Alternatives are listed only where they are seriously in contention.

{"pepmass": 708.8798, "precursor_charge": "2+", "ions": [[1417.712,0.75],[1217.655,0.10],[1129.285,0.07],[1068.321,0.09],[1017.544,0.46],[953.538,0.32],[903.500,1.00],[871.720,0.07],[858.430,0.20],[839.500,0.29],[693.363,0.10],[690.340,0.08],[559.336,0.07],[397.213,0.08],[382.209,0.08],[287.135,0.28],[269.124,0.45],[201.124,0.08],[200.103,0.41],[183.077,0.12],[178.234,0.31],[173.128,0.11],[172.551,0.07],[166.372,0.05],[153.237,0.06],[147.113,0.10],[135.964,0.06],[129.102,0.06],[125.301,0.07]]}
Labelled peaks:
  147.113 y1
  693.363 y6
  903.500 y8
  1017.544 y9
  1217.655 y11
  200.103 b2
  287.135 b3
  129.102 y1-H2O
  201.124 y2-NH3
  839.500 y8-CH4SO
  953.538 y9-CH4SO
  183.077 b2-NH3
  269.124 b3-H2O
  382.209 b4-H2O
Proposed peptide: AQSINPINM(ox)TIAK
Certainty: 99%
Modifications: oxidation on M9; Formula: C60H105N17O20S; Calculated monoisotopic mass: 1415.7443 Da; Matched intensity: 64%; Cleavages seen: 6 of 12; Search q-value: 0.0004; Protein's organism: Trichoplusia ni; Precursor neutral mass: 1415.745 Da

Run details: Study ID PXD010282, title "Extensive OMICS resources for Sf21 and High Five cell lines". Organisms in this study: Spodoptera frugiperda and Trichoplusia ni. Recorded for this sample: strain: High Five; material: cells; extract: tryptic peptides, high pH reversed-phase prefractionated; method: MaxQuant Andromeda peak list, HCD FTMS. Digestion was done with trypsin. Peaks come from MaxQuant's processed lists, in which most multiply charged fragments are given as 1+.